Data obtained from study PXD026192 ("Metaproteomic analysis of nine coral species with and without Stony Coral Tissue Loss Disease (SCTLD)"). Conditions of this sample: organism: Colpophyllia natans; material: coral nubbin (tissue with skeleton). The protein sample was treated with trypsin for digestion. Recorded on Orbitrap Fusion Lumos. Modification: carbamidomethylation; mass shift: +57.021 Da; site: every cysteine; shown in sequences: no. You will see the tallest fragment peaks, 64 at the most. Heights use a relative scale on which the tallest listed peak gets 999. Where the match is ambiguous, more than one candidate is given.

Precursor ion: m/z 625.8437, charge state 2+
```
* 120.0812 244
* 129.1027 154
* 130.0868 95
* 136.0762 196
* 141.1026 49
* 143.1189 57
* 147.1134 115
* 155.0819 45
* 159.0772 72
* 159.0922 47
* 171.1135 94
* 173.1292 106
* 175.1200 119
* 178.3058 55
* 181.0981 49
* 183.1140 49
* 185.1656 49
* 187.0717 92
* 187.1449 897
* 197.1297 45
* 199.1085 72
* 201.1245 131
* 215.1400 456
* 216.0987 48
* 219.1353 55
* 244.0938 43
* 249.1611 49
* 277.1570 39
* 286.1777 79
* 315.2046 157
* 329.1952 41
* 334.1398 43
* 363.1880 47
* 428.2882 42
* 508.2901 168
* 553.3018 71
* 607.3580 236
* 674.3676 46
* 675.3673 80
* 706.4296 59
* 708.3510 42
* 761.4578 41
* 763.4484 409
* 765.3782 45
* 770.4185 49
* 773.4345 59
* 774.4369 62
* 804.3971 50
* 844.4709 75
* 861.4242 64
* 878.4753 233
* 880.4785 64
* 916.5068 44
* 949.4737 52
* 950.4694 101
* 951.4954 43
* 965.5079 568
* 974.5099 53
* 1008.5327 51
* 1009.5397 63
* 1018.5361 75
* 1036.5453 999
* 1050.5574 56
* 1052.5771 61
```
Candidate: TLASDGVVGLYR, 0.99
Modifications: none; Formula: C55H91N15O18; Calculated mass: 1249.6667 Da; Precursor error: +5.0 ppm; Share of listed intensity explained: 61%; Bonds covered: 8 of 11; Order not shown by the fragments: T1-L2, G9-Y11
Fragment assignments:
ion	m/z
imm. Y	136.0762
internal GL-CO	143.1189
internal AS	159.0772
internal GL	171.1135
y1	175.1200
a2	187.1449
b2-H2O	197.1297
b2	215.1400
internal LY-CO	249.1611
internal LY	277.1570
b3	286.1777
y4	508.2901
y5	607.3580
y6	706.4296
y7	763.4484
y8	878.4753
y9	965.5079
y10-H2O	1018.5361
y10	1036.5453